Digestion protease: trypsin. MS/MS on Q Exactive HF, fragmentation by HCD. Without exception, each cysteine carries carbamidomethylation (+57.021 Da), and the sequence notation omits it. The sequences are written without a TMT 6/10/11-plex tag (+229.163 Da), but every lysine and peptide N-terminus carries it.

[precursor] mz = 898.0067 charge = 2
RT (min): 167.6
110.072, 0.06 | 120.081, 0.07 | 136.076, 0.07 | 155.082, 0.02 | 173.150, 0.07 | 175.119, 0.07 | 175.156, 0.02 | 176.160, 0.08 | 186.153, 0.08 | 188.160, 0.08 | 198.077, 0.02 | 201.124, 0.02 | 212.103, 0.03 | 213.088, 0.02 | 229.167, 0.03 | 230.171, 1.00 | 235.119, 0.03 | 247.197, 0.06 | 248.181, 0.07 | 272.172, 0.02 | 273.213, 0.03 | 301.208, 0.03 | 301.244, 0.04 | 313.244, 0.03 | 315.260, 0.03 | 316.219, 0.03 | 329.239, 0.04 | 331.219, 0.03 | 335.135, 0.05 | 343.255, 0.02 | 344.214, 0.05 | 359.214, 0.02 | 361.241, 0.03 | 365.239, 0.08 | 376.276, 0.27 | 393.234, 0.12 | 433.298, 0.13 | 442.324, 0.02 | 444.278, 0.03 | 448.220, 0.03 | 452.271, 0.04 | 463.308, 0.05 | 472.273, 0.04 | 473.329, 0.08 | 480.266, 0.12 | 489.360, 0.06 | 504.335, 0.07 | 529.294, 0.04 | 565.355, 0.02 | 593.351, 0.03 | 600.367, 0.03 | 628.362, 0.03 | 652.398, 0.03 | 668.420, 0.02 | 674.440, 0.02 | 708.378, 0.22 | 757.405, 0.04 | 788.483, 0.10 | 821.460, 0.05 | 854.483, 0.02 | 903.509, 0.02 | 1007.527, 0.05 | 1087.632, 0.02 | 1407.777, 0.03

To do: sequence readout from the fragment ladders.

The precursor at m/z 898.0067 with charge 2+ has a neutral mass of 1793.999 Da.

y series, C-terminal residue first, counted from water plus a proton (19.018):
y1 376.276: +357.258 = K(+229.16)
y2 433.298: +57.022 = G
y3 504.335: +71.037 = A
y5 674.440: +170.105 = a gap, perhaps A + V, or G + L/I
y ion 788.483: +114.043 = a gap consistent with N, or G + G
y ion 903.509: +115.026 = D
y ion 1087.632: +184.123 = a gap, perhaps A + L/I
MH+ minus the last y ion: 707.37 = a stretch that the mass alone does not identify

b ladder, starting at 1.007 for a proton, read from the N-terminus:
b1 393.234: +392.227 = Y with the terminal +229.16
b2 480.266: +87.032 = S
b3 593.351: +113.085 = L/I
b4 708.378: +115.027 = D
b5 821.460: +113.082 = L/I
b ion 1007.527: +186.067 = a gap, perhaps W, or A + D, or E + G

Across the two ladders, b 821.460 to the complement of y 903.509: 71.04 = A

Sequence with mass gaps: YSLDLAD[114.043][170.105]AGK. Each L may be isoleucine.

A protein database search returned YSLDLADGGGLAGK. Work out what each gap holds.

Gap 114.043 -> GG (114.043)
Gap 170.105 -> GL (170.106)
Calculated mass 1793.993 Da; observed 1793.999 Da.

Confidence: 0.99
Peak labels: 230.171 tag ion | 376.276 y1+ | 708.378 b4+ | 433.298 y2+ | 393.234 b1+ | 480.266 b2+ | 788.483 y7+ | 365.239 a1+ | 136.076 imm Y | 504.335 y3+ | 1007.527 b7+ | 821.460 b5+ | 452.271 a2+ | 593.351 b3+ | 565.355 a3+ | 1087.632 y10+ | 903.509 y8+ | 674.440 y5+